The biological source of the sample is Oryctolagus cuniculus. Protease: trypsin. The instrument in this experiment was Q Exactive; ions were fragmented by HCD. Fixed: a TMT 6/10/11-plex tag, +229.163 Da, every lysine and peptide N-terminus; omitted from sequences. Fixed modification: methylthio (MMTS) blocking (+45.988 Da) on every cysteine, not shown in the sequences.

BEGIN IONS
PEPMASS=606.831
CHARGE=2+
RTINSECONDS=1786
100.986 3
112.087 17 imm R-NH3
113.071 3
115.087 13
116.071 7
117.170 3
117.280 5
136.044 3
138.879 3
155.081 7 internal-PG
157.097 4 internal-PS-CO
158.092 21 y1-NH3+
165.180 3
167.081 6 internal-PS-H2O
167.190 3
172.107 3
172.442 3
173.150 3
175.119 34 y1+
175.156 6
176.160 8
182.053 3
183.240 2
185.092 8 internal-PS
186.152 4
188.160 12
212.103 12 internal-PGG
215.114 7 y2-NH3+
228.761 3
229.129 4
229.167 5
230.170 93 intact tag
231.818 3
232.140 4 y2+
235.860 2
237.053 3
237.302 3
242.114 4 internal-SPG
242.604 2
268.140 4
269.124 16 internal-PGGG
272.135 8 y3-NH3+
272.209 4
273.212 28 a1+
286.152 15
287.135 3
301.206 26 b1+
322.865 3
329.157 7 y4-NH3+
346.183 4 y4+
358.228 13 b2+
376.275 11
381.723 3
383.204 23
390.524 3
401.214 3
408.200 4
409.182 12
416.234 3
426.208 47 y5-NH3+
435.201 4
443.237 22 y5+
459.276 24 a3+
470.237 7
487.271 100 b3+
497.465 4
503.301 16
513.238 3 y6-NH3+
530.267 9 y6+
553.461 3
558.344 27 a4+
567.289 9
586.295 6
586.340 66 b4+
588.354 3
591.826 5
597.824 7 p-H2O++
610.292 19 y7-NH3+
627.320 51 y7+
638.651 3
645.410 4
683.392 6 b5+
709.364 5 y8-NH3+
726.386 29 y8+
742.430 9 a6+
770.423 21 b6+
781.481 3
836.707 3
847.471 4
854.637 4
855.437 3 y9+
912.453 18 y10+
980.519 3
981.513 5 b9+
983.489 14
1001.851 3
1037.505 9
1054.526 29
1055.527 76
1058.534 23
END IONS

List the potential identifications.
AGEVPSPGGGR (prob. 0.99)

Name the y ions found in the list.
y1, y2, y4, y5, y6, y7, y8, y9 and y10.